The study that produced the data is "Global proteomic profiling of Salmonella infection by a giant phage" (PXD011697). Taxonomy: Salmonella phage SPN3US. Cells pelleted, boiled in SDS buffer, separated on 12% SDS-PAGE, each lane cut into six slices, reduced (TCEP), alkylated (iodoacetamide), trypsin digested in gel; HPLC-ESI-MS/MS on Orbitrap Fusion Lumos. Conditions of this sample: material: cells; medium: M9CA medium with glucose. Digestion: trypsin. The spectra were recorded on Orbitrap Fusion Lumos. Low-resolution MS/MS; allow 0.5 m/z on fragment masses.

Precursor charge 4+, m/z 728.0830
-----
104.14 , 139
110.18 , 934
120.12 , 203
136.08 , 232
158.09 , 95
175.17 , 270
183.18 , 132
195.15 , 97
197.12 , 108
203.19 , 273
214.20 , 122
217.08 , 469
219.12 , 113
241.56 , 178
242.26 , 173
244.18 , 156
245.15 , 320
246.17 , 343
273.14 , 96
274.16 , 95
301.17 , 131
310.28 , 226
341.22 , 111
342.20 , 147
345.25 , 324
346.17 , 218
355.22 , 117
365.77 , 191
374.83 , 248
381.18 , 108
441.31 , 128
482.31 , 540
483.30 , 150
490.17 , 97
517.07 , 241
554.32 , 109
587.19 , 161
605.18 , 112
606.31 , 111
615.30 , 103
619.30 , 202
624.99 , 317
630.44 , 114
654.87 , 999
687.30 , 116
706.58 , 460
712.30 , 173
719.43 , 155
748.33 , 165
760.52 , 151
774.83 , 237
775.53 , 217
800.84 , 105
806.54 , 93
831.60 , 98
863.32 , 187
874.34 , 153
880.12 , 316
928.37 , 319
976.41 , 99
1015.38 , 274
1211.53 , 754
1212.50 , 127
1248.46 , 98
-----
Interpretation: MVDFHGWMM(ox)PLHYGSQLDEHHAVR
How sure: tentative
Could also be: MVDFHGWM(ox)MPLHYGSQLDEHHAVR - tentative
Neutral mass: 2908.303 Da
Matched peaks (first sequence):
| m/z | ion |
|---|---|
| 110.18 | immonium H |
| 482.31 | y4 |
| 706.58 | y12²⁺ |
| 345.25 | y3 |
| 624.99 | b10²⁺ or y11²⁺ |
| 880.12 | y15²⁺ |
| 203.19 | a2 |
| 175.17 | y1 |
| 374.83 | y6²⁺ |
| 517.07 | y13³⁺ |
| 774.83 | y13²⁺ |
| 136.08 | immonium Y |
| 310.28 | y5²⁺ |
| 120.12 | immonium F |
| 619.30 | y5 |
| 863.32 | y7 |
| 748.33 | y6 |
| 483.30 | y4 isotope |
| 104.14 | immonium M |
| 687.30 | b6 |
| 976.41 | a8 or y8 |
| 1248.46 | b10 |
| 831.60 | y14²⁺ or b13²⁺ |
| 274.16 | y2 |
| 158.09 | y1-NH3 |
| 806.54 | y20³⁺ |